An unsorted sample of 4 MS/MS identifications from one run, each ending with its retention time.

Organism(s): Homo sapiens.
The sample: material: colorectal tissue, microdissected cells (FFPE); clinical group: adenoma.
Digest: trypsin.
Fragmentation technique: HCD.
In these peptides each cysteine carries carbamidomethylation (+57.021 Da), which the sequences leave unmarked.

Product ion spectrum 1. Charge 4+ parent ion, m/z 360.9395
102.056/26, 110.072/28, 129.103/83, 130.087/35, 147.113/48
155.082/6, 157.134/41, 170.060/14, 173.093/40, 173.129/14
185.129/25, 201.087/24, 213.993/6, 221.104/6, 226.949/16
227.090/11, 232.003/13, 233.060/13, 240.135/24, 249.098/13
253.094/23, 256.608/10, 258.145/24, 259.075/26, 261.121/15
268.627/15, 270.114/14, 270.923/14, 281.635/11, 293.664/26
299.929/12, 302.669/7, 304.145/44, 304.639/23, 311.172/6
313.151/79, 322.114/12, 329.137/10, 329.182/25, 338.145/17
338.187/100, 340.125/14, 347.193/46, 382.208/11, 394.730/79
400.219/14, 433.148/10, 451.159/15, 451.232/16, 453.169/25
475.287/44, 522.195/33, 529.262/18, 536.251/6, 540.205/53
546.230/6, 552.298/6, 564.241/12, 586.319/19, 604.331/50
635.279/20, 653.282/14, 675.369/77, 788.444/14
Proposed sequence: AEHDSILAEKAEK
Probability correct: 99%
Explained peaks: [(147.113, "y1"), (347.193, "y3"), (475.287, "y4"), (604.331, "y5"), (302.669, "y5++"), (675.369, "y6"), (338.187, "y6++"), (788.444, "y7"), (394.730, "y7++"), (552.298, "y10++"), (201.087, "b2"), (338.145, "b3"), (453.169, "b4"), (227.090, "b4++"), (540.205, "b5"), (653.282, "b6"), (129.103, "y1-H2O"), (130.087, "y1-NH3"), (258.145, "y2-H2O"), (329.182, "y3-H2O"), (586.319, "y5-H2O"), (293.664, "y5-H2O++"), (522.195, "b5-H2O"), (635.279, "b6-H2O"), (173.093, "a2"), (157.134, "internal-LA-CO"), (185.129, "internal-LA"), (253.094, "internal-HD"), (322.114, "internal-HDS-H2O"), (340.125, "internal-HDS"), (400.219, "internal-AEKA"), (102.056, "imm(E)"), (110.072, "imm(H)")]
Recorded at 43.0 min

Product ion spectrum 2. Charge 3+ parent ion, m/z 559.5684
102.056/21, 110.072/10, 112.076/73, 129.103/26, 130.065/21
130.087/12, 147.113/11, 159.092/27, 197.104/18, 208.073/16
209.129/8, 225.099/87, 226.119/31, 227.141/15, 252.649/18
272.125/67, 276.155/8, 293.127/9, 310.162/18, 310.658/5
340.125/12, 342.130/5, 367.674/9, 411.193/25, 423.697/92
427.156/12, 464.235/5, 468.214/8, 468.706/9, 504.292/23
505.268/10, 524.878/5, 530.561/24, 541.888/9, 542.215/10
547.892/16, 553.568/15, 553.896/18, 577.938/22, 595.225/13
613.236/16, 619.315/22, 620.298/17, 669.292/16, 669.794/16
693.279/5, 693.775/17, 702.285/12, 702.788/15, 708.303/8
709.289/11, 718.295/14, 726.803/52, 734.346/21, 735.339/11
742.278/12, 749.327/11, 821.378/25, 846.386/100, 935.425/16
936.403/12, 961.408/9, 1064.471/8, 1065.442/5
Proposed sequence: SHN(deam)SWENSDDSRNK
Probability correct: 99%
Explained peaks: [(147.113, "y1"), (209.129, "y3++"), (504.292, "y4"), (252.649, "y4++"), (619.315, "y5"), (310.162, "y5++"), (734.346, "y6"), (367.674, "y6++"), (821.378, "y7"), (411.193, "y7++"), (935.425, "y8"), (468.214, "y8++"), (1064.471, "y9"), (669.292, "y11++"), (726.803, "y12++"), (530.561, "y13+++"), (225.099, "b2"), (340.125, "b3"), (427.156, "b4"), (613.236, "b5"), (742.278, "b6"), (129.103, "y1-H2O"), (130.087, "y1-NH3"), (718.295, "y12-NH3++"), (595.225, "b5-H2O"), (197.104, "a2"), (553.568, "parent-H2O+++"), (553.896, "parent-NH3+++"), (102.056, "imm(E)"), (110.072, "imm(H)"), (159.092, "imm(W)"), (669.794, "y11++ 13C")]
Recorded at 27.4 min

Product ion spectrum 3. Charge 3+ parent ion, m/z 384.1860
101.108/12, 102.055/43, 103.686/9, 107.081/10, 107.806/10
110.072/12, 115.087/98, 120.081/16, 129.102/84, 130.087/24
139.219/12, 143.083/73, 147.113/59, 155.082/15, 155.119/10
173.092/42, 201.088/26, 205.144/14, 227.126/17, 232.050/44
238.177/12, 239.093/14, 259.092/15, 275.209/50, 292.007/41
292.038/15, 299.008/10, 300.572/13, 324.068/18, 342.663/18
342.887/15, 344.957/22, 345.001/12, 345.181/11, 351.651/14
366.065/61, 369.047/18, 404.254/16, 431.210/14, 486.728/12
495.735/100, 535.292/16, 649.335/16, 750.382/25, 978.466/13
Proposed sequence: AAEETNMEKK
Probability correct: 99%
Explained peaks: [(147.113, "y1"), (275.209, "y2"), (404.254, "y3"), (535.292, "y4"), (649.335, "y5"), (750.382, "y6"), (143.083, "b2"), (129.102, "y1-H2O"), (130.087, "y1-NH3"), (431.210, "y7-H2O++"), (495.735, "y8-H2O++"), (115.087, "a2"), (173.092, "internal-AE-CO"), (201.088, "internal-AE"), (259.092, "internal-EE"), (101.108, "imm(K)"), (102.055, "imm(E)")]
Recorded at 18.9 min

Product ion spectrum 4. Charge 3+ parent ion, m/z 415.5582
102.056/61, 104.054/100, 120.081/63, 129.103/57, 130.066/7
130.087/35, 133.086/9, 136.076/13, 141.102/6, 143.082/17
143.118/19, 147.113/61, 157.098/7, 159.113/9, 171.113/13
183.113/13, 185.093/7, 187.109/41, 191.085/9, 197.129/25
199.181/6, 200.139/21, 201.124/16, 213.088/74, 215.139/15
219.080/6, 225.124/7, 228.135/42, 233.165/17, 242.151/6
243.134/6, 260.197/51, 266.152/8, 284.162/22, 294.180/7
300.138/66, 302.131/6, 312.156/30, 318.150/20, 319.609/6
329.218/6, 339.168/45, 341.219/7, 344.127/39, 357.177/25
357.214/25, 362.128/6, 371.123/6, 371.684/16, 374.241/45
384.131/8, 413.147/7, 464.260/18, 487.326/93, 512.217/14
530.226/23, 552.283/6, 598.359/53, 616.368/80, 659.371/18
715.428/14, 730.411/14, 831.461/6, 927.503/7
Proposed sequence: VSMPDVELNLK
Probability correct: 99%
Explained peaks: [(147.113, "y1"), (260.197, "y2"), (374.241, "y3"), (487.326, "y4"), (616.368, "y5"), (715.428, "y6"), (927.503, "y8"), (464.260, "y8++"), (187.109, "b2"), (318.150, "b3"), (530.226, "b5"), (129.103, "y1-H2O"), (130.087, "y1-NH3"), (357.214, "y3-NH3"), (598.359, "y5-H2O"), (300.138, "b3-H2O"), (512.217, "b5-H2O"), (159.113, "a2"), (185.093, "internal-PD-CO"), (191.085, "internal-SM-CO"), (200.139, "internal-LN-CO"), (213.088, "internal-PD"), (215.139, "internal-EL-CO"), (219.080, "internal-SM"), (225.124, "internal-EL-H2O"), (228.135, "internal-LN"), (243.134, "internal-EL"), (312.156, "internal-PDV"), (339.168, "internal-ELN-H2O"), (341.219, "internal-LNL"), (344.127, "internal-MPD"), (357.177, "internal-ELN"), (102.056, "imm(E)"), (104.054, "imm(M)")]
Recorded at 143.9 min